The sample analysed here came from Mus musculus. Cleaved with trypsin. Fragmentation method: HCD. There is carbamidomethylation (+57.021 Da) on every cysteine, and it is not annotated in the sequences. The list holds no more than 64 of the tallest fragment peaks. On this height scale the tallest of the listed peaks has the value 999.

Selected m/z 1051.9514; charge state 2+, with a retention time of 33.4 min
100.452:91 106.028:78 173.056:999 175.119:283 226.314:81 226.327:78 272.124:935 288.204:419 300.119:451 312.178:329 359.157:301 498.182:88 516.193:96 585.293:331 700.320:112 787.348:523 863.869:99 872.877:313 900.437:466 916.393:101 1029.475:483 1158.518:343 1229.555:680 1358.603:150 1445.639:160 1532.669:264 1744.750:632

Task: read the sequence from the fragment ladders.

The precursor m/z of 1051.9514 at charge 2+ translates to a neutral mass of 2101.888 Da.

y series, read from the C-terminus, beginning at water plus a proton (19.018):
y1 175.119: +156.101 = R
y2 312.178: +137.059 = H
y4 585.293: +273.115 = a gap that may be C(+57.02) + L/I, or S + W (this step gives no order)
y5 700.320: +115.027 = D
y6 787.348: +87.028 = S
y7 900.437: +113.089 = L/I
y8 1029.475: +129.038 = E
y9 1158.518: +129.043 = E
y10 1229.555: +71.037 = A
y11 1358.603: +129.048 = E
y12 1445.639: +87.036 = S
y13 1532.669: +87.030 = S
y15 1744.750: +212.081 = a gap that may be D + P (this step gives no order)
The last y ion falls 358.15 short of MH+, which corresponds to a stretch that the mass alone does not identify

For the b series, read from the N-terminus and start from a proton (1.007):
b ion 173.056: +172.049 = a gap that may be D + G (this step gives no order)
b ion 272.124: +99.068 = V
b ion 359.157: +87.033 = S

So far the sequence reads [172.049]VS[212.081]SSEAEELSD[273.115]HR, with masses in place of the unread parts. Read L as L or I.

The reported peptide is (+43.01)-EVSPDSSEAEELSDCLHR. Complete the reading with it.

172.049 = (+43.01)-E (calculated 172.048)
212.081 = PD (calculated 212.080)
273.115 = C(+57.02)L (calculated 273.115)
The peptide's calculated mass is 2101.886 Da.

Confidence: strong
Fragment ions:
175.12  y1
312.18  y2
585.29  y4
700.32  y5
787.35  y6
900.44  y7
1029.48  y8
1158.52  y9
1229.56  y10
1358.60  y11
1445.64  y12
1532.67  y13
1744.75  y15
872.88  y15++
916.39  y16++
173.06  b1
272.12  b2
359.16  b3
863.87  y15-H2O++
300.12  int. SPD
516.19  int. PDSSE